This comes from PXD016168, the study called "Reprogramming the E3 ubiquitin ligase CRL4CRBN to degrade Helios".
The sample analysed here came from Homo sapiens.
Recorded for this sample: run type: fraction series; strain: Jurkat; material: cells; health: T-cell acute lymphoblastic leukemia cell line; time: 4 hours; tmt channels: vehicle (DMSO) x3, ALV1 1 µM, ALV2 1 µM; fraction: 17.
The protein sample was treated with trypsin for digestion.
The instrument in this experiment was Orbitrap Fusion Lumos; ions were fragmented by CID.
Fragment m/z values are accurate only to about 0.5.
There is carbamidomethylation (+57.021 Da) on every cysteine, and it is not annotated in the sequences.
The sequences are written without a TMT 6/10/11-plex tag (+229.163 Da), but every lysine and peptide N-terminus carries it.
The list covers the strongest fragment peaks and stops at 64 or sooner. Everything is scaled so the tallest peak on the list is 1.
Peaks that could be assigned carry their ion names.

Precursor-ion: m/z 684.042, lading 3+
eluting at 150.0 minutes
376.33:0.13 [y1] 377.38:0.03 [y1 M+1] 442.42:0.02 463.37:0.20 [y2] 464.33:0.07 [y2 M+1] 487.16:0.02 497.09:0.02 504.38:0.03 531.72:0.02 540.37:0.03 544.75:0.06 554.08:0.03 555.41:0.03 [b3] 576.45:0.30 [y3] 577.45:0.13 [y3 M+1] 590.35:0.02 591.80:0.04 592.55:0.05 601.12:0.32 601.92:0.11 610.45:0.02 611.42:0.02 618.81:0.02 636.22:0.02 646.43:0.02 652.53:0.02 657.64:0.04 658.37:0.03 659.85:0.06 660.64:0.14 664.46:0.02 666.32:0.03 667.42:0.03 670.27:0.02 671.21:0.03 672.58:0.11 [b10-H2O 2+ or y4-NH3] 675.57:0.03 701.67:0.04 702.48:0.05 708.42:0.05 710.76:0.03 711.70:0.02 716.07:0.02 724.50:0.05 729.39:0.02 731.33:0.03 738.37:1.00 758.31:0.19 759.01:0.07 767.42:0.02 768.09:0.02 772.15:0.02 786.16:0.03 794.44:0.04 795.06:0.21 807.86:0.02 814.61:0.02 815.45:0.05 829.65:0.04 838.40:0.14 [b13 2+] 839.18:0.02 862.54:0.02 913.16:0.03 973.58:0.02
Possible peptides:
* LVIECGADCNILSK - 0.90
Formula: C82[13C]8H154N20[15N]2O27S2
Calculated mass: 2049.1004 Da
Intensity explained: 25%
Backbone bonds with an ion: 4 of 13
Order not shown by the fragments: L1-I3, E4-I11